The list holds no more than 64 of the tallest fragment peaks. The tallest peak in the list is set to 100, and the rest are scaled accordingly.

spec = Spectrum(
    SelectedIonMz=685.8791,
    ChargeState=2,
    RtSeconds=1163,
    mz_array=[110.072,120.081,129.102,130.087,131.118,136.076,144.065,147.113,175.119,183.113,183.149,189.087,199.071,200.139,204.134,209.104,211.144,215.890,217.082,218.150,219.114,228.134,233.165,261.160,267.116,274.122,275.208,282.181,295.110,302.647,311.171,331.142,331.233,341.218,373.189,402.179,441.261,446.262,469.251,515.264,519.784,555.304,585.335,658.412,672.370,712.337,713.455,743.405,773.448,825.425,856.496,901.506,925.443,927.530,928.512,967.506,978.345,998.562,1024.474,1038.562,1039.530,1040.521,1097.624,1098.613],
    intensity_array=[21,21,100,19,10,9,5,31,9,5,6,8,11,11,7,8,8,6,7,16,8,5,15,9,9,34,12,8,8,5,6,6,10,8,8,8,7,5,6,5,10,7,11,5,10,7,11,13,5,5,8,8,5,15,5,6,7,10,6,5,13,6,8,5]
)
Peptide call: IC(+57.02)VAALASPNAVGK [very high, 99%]
Molecular formula: C59H103N17O18S
Calculated mass: 1369.7388 Da
Error: +3.6 ppm
Intensity explained: 43%
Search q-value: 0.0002
Source protein: NAD(P)-binding domain-containing protein (LOC100826457, I1HZ33)
Measured neutral mass: 1369.744 Da
Peak annotations: 129.102 is y1-H2O, 130.087 is y1-NH3, 147.113 is y1, 204.134 is y2, 228.134 is int. AVG, 274.122 is b2, 331.142 is int. C(+57.02)VA, 373.189 is b3, 402.179 is int. C(+57.02)VAA, 515.264 is b5, 585.335 is y6, 672.370 is y7, 743.405 is y8, 856.496 is y9, 927.530 is y10, 998.562 is y11, 1097.624 is y12

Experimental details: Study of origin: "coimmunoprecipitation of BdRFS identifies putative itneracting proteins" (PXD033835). Species of origin: Brachypodium distachyon. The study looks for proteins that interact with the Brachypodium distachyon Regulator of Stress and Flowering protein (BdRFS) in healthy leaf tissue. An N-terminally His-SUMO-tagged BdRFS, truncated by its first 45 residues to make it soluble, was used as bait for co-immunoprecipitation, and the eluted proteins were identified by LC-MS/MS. Sample details: material: leaf; health: healthy; extract: co-immunoprecipitation eluate, in-gel trypsin digest. The proteins underwent trypsin digestion. The instrument was Q Exactive HF, and the fragmentation method was HCD.